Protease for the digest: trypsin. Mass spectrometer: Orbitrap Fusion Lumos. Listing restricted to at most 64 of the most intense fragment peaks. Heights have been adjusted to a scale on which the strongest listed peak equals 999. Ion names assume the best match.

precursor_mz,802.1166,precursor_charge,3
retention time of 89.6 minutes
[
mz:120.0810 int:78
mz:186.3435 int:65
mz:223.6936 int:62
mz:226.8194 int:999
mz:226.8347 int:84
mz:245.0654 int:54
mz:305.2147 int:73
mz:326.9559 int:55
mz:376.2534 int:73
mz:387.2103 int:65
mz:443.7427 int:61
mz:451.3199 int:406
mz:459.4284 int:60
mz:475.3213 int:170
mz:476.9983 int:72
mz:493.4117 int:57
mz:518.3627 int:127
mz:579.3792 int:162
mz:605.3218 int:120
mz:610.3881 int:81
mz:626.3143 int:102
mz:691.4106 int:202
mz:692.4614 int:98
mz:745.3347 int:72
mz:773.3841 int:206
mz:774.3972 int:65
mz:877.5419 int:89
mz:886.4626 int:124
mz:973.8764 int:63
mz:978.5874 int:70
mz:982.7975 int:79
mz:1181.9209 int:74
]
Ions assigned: 120.08 Imm-F | 305.21 intact tag | 376.25 b1 | 451.32 y1 | 475.32 b2 | 579.38 y2 | 626.31 b3 | 692.46 y3 | 773.38 b4 | 877.54 y5 | 886.46 b5 | 978.59 y6
Match: (+304.21)-AVC(+47.98)FLLIDAQTGQIQK(+304.21) 0.90
Theoretical neutral mass: 2403.3329 Da; Error: -2.0 ppm; Matched intensity: 40%; Bond coverage: 10 of 15; Protein: beta-lactamase (Bd3212, Q6MIE8); Position in protein: 51-66; Measured neutral mass: 2403.328 Da; Stretches of unproven order: L6-Q10, G12-Q13